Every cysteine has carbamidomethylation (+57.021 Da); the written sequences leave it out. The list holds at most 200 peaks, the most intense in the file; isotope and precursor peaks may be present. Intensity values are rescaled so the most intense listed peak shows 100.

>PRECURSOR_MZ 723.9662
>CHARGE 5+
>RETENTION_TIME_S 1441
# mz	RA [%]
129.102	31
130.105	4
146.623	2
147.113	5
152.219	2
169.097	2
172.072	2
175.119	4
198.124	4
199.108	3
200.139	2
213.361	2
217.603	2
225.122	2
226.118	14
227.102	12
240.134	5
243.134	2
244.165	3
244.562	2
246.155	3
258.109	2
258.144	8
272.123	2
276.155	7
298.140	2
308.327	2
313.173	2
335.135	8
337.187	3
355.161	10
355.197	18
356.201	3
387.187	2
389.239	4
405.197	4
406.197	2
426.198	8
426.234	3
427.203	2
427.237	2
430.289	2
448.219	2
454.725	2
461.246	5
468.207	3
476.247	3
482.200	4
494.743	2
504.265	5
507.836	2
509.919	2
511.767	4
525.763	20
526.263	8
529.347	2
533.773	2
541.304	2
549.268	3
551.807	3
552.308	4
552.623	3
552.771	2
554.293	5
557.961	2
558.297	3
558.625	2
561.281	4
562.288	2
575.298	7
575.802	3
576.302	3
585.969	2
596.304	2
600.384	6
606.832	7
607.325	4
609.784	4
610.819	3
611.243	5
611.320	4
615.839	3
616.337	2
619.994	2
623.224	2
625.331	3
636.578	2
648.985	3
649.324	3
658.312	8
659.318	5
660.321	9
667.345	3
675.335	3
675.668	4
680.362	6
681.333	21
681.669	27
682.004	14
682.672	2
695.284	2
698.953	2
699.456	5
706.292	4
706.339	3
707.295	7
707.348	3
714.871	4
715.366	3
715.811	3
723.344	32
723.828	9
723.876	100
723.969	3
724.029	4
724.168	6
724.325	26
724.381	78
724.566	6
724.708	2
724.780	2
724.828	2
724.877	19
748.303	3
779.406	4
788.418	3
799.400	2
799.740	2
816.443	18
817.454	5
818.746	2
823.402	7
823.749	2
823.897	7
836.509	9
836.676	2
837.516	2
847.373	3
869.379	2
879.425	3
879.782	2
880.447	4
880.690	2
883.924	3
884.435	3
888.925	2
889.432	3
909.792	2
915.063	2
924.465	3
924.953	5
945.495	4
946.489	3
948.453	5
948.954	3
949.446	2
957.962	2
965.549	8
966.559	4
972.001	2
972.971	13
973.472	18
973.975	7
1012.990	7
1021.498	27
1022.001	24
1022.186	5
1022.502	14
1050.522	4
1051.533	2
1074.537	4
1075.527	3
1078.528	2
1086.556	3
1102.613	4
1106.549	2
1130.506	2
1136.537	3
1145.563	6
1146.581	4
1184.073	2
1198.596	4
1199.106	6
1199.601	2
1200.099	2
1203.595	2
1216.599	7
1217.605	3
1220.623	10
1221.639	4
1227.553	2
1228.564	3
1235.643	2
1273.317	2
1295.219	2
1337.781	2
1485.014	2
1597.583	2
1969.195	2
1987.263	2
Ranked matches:
  PQEAKPQEAAVAPEKPPASDETKAAEEPSKVEEK [secure]
PTMs: none; Molecular formula: C155H251N41O58; Calculated monoisotopic mass: 3614.7952 Da; Intensity explained: 39%; Neutral mass: 3614.795 Da
Peak labels:
mz,ion
129.102,y1-18
130.105,y1-18+i
147.113,y1
169.097,internal AP
198.124,a2
199.108,internal PE-28
200.139,internal AK
226.118,b2
227.102,internal PE
258.109,internal QE
258.144,y2-18
272.123,internal EAA
276.155,y2
298.140,internal APE
337.187,internal PEK-18
355.161,b3
355.197,internal PEK
356.201,internal PEK+i
387.187,y3-18
405.197,y3
406.197,y3+i
426.198,b4
426.234,internal EAKP
427.203,b4+i
427.237,internal EAKP+i
454.725,b8(2+)
468.207,internal PPASD
504.265,y4
525.763,b10(2+)
526.263,b10(2+)+i
554.293,b5
557.961,b16(3+)
558.297,b16(3+)+i
575.298,b11(2+)
575.802,b11(2+)+i
576.302,b11(2+)+2i
596.304,internal PQEAAV
610.819,b12(2+)
611.320,b12(2+)+i
648.985,y18(3+)
649.324,y18(3+)+i
723.969,parent(5+)
724.168,parent(5+)+i
779.406,b7
799.400,y22(3+)
799.740,y22(3+)+i
816.443,y7
817.454,y7+i
879.782,y25(3+)
888.925,y16(2+)
889.432,y16(2+)+i
945.495,y8
972.971,y18(2+)
973.472,y18(2+)+i
973.975,y18(2+)+2i
1012.990,b20-17(2+)
1021.498,b20(2+)
1022.001,b20(2+)+i
1022.502,b20(2+)+2i
1050.522,b10
1051.533,b10+i
1074.537,y9
1145.563,y10
1198.596,y22(2+)
1199.106,y22(2+)+i
1199.601,y22(2+)+2i
1200.099,y22(2+)+3i
1203.595,b12-17
1216.599,y11
1217.605,y11+i
1220.623,b12

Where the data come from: Organism(s): Homo sapiens. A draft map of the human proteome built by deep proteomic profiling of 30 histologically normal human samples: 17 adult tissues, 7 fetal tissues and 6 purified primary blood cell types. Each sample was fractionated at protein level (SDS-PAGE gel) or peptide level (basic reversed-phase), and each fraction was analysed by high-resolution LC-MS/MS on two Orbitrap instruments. The sample: clinical group: histologically normal; time: fetal; material: ovary; extract: basic reversed-phase peptide fractionation; method: basic reversed-phase fractionation, LTQ Orbitrap Elite; fraction: 06. Fragmentation was done with HCD.